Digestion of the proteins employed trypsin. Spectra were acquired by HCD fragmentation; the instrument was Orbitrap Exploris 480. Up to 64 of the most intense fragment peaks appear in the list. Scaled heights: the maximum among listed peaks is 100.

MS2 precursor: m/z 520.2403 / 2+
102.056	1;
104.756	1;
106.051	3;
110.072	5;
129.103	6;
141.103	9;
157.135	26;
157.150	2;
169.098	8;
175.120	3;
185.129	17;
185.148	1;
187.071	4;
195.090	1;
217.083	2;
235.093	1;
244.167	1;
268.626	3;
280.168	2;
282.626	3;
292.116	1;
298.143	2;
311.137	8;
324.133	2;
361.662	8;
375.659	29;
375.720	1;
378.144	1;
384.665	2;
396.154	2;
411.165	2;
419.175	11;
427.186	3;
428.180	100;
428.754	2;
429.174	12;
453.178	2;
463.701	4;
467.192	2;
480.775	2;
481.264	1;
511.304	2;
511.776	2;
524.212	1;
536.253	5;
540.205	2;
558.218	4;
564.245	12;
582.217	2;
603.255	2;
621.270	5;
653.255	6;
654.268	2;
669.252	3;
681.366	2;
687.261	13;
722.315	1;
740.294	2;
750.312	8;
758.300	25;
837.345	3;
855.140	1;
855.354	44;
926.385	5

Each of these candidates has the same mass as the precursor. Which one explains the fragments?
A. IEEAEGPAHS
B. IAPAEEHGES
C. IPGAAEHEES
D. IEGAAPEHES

B, IAPAEEHGES.

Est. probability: 99%
Fragment ions: 102.056 = imm(E), 106.051 = y1, 110.072 = imm(H), 141.103 = internal AP-28, 157.135 = a2, 169.098 = internal AP, 185.129 = b2, 187.071 = internal GE, 195.090 = internal HG, 217.083 = y2-18, 235.093 = y2, 292.116 = y3, 298.143 = internal PAE, 324.133 = internal EHG, 378.144 = internal EEH-18, 396.154 = internal EEH, 411.165 = y4-18, 419.175 = y8-18^2, 427.186 = internal PAEE, 428.180 = y8^2, 429.174 = y4, 453.178 = internal EEHG, 463.701 = y9^2, 467.192 = internal AEEH, 540.205 = y5-18, 558.218 = y5, 564.245 = internal PAEEH, 621.270 = internal PAEEHG, 669.252 = y6-18, 687.261 = y6, 740.294 = y7-18, 758.300 = y7, 837.345 = y8-18, 855.354 = y8, 926.385 = y9